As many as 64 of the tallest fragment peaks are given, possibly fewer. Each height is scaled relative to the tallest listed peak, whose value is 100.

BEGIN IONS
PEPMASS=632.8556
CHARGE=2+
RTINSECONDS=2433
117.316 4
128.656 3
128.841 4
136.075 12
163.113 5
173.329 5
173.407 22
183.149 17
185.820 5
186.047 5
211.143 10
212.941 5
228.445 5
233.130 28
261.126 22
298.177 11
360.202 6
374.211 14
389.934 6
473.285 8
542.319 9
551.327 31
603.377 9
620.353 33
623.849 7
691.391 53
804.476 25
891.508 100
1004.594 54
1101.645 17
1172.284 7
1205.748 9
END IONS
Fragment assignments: {"y3 +ANR": 360.202, "y4 +L": 473.285, "y5 +F": 620.353, "y6 +A": 691.391, "y7 +L": 804.476, "y8 +S": 891.508, "y9 +L": 1004.594, "y10 +P": 1101.645, "y10++": 551.327, "b2 +YP": 261.126, "b3 +L": 374.211, "y10-H2O++": 542.319, "a2": 233.130, "precursor-H2O++": 623.849, "int. PLS": 298.177, "Imm-Y": 136.075}
Peptide call: YPLSLAFLANR 0.99
Formula: C60H93N15O15
Monoisotopic mass: 1263.6976 Da
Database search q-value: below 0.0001
Residues the ladder does not order: A9-R11

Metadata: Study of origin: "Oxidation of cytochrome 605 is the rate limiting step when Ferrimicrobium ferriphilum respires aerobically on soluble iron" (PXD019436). The sample was taken from Ferrimicrobium acidiphilum DSM 19497. Recorded for this sample: strain: DSM 19497; material: cells. Digested with trypsin. Which instrument and fragmentation? Orbitrap Fusion and HCD.